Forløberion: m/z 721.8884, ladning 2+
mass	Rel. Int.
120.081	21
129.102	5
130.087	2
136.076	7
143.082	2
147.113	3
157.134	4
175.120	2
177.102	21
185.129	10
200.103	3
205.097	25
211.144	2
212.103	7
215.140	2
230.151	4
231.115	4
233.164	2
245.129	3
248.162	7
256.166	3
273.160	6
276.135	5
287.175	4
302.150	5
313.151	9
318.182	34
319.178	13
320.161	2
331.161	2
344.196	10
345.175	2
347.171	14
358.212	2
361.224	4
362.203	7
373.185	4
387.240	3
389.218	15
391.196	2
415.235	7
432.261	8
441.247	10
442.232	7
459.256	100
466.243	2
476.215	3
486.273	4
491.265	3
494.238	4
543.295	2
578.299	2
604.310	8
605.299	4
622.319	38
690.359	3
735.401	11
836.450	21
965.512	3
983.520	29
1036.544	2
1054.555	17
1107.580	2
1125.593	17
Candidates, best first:
* GFIAAFTIYPNTK, confident
PTMs: none | Formula: C70H103N15O18 | Monoisotopic mass: 1441.7606 Da | Precursor error: +1.2 ppm | Share of listed intensity explained: 82% | Cleavages seen: 11 of 12 | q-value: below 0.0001 | Measured neutral mass: 1441.762 Da
Identified fragments: 459.26 is y4, 622.32 is y5, 318.18 is b3, 983.52 is y8, 205.10 is b2, 120.08 is imm(F), 836.45 is y7, 177.10 is a2, 1054.56 is y9, 1125.59 is y10, 389.22 is b4, 735.40 is y6, 344.20 is y3-H2O, 185.13 is internal-IA, 441.25 is y4-H2O, 313.15 is internal-PNT, 604.31 is y5-H2O, 248.16 is y2, 362.20 is y3, 442.23 is y4-NH3, 136.08 is imm(Y), 212.10 is internal-PN, 129.10 is y1-H2O, 302.15 is internal-AFT-H2O, 361.22 is a4, 157.13 is internal-IA-CO, 230.15 is y2-H2O, 147.11 is y1, 965.51 is y8-H2O, 256.17 is internal-IAA, 476.22 is internal-YPNT, 690.36 is b7-H2O, 1036.54 is y9-H2O, 215.14 is internal-TI, 345.18 is y3-NH3, 130.09 is y1-NH3, 1107.58 is y10-H2O, 143.08 is internal-AA, 320.16 is internal-AFT, 391.20 is internal-AAFT

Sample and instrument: The sample derives from Maribacter sp. MAR_2009_72. Recorded for this sample: strain: MAR_2009_72 (DSM 29384); material: cells; medium: HaHa_100V with 0.3 g/L casamino acids; treatment: galactose; dose: 2 g/L; time: harvest at OD600 0.25. Proteins were proteolysed with trypsin. Measured on Q Exactive HF (HCD).